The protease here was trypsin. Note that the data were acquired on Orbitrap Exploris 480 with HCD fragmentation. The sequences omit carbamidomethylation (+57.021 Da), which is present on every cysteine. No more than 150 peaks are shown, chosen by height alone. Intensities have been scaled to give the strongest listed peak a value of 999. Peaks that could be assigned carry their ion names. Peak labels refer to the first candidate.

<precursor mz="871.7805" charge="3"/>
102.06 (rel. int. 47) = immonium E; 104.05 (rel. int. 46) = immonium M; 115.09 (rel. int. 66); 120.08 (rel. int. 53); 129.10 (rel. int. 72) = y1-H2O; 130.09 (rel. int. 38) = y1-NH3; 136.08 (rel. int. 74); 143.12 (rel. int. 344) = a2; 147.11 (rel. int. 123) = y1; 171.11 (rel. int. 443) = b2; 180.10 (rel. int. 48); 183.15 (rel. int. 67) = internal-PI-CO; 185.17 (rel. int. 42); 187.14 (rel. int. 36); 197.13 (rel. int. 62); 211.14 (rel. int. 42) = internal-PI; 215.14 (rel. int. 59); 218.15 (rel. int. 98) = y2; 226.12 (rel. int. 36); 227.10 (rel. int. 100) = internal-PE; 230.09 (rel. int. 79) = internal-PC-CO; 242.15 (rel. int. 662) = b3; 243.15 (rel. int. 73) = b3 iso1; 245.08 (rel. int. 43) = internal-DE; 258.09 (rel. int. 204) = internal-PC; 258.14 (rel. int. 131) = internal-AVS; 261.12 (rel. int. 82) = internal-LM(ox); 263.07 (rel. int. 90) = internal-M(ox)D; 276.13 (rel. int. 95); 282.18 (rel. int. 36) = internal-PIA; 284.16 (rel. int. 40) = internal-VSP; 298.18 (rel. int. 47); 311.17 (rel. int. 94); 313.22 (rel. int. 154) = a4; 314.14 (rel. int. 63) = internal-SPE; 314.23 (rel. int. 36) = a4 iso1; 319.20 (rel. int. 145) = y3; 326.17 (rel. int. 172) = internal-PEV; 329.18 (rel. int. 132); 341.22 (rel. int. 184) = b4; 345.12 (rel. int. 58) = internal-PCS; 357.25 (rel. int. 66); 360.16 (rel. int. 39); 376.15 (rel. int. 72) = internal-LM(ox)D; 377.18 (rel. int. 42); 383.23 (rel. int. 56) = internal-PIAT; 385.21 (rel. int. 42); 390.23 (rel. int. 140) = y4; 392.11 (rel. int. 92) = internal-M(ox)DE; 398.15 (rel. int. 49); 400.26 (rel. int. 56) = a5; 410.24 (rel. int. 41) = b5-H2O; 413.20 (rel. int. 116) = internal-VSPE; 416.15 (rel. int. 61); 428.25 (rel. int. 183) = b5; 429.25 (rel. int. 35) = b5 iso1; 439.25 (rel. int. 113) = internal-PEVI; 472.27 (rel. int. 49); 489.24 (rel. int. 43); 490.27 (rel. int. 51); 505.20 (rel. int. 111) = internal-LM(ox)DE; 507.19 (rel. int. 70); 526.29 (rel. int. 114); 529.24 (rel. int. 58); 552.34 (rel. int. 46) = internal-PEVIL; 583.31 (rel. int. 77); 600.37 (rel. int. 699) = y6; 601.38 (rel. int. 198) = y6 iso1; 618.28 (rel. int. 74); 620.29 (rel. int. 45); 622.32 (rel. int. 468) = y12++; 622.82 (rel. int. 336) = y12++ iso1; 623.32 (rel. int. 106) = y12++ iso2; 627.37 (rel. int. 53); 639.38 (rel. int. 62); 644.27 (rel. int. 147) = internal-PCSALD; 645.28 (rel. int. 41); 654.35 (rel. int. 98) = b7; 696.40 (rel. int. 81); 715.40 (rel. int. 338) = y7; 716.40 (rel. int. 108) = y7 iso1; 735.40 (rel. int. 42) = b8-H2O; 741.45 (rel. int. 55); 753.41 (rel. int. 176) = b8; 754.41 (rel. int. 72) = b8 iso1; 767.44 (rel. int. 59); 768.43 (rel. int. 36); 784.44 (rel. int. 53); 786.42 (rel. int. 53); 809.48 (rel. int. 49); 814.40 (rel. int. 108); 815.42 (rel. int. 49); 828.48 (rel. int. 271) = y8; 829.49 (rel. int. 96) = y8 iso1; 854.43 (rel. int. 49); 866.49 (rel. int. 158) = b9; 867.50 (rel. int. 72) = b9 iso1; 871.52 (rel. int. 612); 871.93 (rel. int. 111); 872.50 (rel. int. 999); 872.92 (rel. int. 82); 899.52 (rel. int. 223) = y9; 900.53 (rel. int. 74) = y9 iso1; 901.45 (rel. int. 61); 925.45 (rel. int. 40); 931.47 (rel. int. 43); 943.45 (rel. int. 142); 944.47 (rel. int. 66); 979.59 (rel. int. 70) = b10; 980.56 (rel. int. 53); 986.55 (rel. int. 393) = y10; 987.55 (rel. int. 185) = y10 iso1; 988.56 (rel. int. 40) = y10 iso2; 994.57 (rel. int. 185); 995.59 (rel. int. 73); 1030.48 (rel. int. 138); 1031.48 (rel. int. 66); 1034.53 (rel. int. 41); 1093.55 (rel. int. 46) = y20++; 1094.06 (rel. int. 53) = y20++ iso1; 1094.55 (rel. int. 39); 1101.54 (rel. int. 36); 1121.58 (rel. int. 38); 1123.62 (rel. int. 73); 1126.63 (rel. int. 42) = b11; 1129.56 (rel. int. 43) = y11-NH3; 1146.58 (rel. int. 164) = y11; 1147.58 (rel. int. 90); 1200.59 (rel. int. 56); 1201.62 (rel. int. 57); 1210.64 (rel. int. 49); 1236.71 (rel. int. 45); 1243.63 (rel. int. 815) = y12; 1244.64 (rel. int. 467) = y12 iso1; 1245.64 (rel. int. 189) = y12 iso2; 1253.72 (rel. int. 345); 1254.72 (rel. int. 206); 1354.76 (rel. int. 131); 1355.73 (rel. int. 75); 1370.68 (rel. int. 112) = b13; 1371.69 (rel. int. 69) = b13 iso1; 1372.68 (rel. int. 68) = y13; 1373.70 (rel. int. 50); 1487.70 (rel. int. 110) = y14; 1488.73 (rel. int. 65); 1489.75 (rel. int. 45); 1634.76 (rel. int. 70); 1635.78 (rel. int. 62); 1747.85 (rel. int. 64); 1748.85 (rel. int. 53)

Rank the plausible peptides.
AVAVSPEVILM(ox)DEPCSALDPIATAK
Conf.: very strong, 99%
Likely interfering peptide: DMLM(ox)IEPLPAIEAQR/2 at m/z 871.94, with 360.16 (b3), 507.19 (b4), 784.44 (y7), 994.57 (y9)